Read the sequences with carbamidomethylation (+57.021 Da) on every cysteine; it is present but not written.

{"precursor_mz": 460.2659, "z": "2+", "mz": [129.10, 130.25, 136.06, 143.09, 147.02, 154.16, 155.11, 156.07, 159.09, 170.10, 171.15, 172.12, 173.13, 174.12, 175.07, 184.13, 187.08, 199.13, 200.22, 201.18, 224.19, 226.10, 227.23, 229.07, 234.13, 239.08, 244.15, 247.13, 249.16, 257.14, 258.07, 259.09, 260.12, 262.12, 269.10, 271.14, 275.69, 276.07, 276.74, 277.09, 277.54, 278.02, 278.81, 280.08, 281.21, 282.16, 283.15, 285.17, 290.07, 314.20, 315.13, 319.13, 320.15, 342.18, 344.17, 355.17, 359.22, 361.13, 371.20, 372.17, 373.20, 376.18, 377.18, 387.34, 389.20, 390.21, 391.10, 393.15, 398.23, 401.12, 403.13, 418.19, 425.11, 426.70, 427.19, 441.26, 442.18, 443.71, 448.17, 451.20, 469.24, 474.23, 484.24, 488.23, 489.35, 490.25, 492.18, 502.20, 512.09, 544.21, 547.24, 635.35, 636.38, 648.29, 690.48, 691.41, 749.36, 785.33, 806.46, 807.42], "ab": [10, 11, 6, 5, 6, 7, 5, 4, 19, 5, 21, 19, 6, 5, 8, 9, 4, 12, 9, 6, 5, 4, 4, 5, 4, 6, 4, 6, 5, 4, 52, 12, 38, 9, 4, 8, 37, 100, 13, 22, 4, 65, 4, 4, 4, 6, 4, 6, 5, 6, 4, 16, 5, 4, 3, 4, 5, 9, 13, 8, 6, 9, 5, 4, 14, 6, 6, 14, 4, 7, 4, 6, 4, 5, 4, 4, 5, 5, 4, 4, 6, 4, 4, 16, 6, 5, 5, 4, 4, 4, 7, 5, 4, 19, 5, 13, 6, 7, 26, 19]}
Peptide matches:
  IGNFVELK (90%)
Mods: none | Monoisotopic mass: 918.5175 Da | Precursor mass error: -0.2 ppm | Intensity explained: 18% | Bonds covered: 7 of 7 | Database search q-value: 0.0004 | Protein match: Bifunctional protein GlmU (glmU, Q118R6) | Position in protein: 349-356 | Protein's organism: Trichodesmium erythraeum | Measured neutral mass: 918.517 Da | Residues the ladder does not order: none
Ions assigned:
260.12 → y2
806.46 → y7
171.15 → b2
488.23 → y4
389.20 → y3
371.20 → y3-H2O
129.10 → y1-H2O
147.02 → y1
489.35 → y4 isotope
749.36 → y6
285.17 → b3
635.35 → y5
143.09 → a2
257.14 → a3

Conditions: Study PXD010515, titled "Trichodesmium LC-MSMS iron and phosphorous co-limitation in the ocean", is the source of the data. The sample originates from Trichodesmium erythraeum IMS101. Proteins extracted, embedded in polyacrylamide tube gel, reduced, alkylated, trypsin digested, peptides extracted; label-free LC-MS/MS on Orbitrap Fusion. Experimental condition: strain: IMS101. The peptides result from digestion with trypsin. The experiment used Orbitrap Fusion as its mass spectrometer. Fragment masses are of low resolution, good to about 0.5 m/z.